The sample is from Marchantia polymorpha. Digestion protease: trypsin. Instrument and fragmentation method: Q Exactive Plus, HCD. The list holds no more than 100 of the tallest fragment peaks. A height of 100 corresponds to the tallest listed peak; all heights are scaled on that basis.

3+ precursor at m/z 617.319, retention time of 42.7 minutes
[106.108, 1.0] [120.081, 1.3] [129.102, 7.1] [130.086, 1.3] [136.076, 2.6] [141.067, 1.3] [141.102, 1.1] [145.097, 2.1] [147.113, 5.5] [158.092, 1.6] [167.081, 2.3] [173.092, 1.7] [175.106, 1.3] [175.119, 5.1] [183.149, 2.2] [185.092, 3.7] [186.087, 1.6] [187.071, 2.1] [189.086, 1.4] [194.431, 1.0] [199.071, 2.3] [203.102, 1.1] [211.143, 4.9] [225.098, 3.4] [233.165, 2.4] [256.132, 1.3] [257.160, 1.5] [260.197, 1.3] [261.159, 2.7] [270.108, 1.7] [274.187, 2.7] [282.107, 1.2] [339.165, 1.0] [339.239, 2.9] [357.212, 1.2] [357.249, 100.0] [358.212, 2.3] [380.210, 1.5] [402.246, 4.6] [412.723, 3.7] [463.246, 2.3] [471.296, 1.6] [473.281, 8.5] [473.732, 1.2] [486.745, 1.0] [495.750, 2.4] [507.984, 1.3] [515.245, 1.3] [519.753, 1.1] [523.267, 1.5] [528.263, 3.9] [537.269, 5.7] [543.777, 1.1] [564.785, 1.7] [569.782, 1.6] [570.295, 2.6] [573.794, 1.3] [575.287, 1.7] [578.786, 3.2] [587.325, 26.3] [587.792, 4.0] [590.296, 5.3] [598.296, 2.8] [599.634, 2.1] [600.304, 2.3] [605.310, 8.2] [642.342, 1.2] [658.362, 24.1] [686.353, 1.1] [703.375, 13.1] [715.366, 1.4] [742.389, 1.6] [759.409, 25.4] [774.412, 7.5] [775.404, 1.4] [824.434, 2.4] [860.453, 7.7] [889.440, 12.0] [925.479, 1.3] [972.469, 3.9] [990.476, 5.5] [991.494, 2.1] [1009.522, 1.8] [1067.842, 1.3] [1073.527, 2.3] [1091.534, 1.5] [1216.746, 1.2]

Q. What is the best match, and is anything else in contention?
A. KPNSYIADTTTANAQVR (99%)

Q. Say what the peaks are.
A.
y5 587.325
y7 759.409
y6 658.362
b6 703.375
b8 889.440
y4 473.281
y8 860.453
b7 774.412
b10-18^2 537.269
b9 990.476
b5 590.296
y1 175.119
y3 402.246
b11-18^2 587.792
b9-18 972.469
int(TT-18) 185.092
y2 274.187
y5-17 570.295
Y immonium 136.076
b9^2 495.750
b10-18 1073.527
int(TA-28) 145.097
int(AD) 187.071
int(TA) 173.092
int(AN) 186.087
y7-17 742.389
y1-17 158.092
y7^2 380.210
y2-17 257.160
b10 1091.534
int(TT-28) 175.106
int(TT) 203.102
b6-17 686.353
b9-18^2 486.745

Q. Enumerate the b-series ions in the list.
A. b5, b6, b7, b8, b9 and b10.